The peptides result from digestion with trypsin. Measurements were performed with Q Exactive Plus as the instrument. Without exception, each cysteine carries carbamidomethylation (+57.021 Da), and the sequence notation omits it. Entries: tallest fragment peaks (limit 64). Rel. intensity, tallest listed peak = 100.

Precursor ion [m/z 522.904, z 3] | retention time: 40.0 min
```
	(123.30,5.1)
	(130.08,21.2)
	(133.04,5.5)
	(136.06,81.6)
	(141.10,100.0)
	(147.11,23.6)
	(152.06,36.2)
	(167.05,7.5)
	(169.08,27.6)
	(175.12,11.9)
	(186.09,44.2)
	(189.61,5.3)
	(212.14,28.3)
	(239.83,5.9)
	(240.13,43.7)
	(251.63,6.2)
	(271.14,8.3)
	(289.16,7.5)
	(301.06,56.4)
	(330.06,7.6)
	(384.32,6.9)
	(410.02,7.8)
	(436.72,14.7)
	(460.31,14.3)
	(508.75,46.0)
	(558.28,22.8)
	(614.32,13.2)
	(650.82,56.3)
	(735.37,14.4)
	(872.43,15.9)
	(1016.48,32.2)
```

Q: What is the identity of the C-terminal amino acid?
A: K, lysine.

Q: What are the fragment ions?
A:
130.08: y1-NH3
133.04: imm(C(cam))
147.11: y1
240.13: b3-H3PO4
271.14: internal NVG
436.72: y7^2+
460.31: y4
508.75: y9^2+
558.28: y10^2+
650.82: y12^2+
735.37: y6
872.43: y7
1016.48: y9

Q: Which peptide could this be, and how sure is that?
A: S(ph)VANVGSHCDLSLK
Confidence: 99%

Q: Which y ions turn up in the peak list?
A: y1, y4, y6, y7, y9, y10 and y12.